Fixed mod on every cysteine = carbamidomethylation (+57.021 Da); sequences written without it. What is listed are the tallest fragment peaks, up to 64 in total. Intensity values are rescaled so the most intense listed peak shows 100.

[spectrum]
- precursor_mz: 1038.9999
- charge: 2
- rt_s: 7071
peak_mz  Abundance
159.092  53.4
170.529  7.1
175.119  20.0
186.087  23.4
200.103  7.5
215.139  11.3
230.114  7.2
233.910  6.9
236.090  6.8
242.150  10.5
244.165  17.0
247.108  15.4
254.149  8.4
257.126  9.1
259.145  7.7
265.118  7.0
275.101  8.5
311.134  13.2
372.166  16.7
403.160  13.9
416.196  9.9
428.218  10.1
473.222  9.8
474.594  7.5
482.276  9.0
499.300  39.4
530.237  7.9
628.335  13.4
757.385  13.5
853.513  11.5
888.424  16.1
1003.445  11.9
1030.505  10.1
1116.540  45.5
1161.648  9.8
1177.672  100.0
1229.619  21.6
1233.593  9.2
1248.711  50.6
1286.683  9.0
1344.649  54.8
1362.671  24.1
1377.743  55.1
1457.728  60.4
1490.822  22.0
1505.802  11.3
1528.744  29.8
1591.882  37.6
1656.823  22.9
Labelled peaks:
175.119  y1
499.300  y4
628.335  y5
757.385  y6
888.424  y7
1003.445  y8
1116.540  y9
1229.619  y10
1344.649  y11
1457.728  y12
1656.823  y14
482.276  y4-17
275.101  b2-18
403.160  b3-18
265.118  a2
Sequences that fit:
* EYQQALDILDMEEPINR (confident)
Modifications: none
Chemical formula: C89H141N23O32S
Monoisotopic mass: 2075.9834 Da
Share of listed intensity explained: 36%
Bond coverage: 11 of 16
Protein: CDC16 cell division cycle 16 homolog (S. cerevisiae) (Cdc16, Q4V884)
Protein positions: 85-101
Measured neutral mass: 2075.985 Da
Residues whose order the peaks leave open: E1-Q3, Q4-A5, P14-N16
Probably co-isolated: GQWLTLEAPLDTINVHLR, 2+, precursor 1038.56. Ions: b2 186.087, b3 372.166, y10 1177.672, y11 1248.711, y12 1377.743, y14 1591.882

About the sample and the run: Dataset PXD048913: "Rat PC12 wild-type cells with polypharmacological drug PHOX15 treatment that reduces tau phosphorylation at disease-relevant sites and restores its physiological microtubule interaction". The sample was sourced from Rattus norvegicus. The proteins had been digested by trypsin. Spectra were acquired on Q Exactive.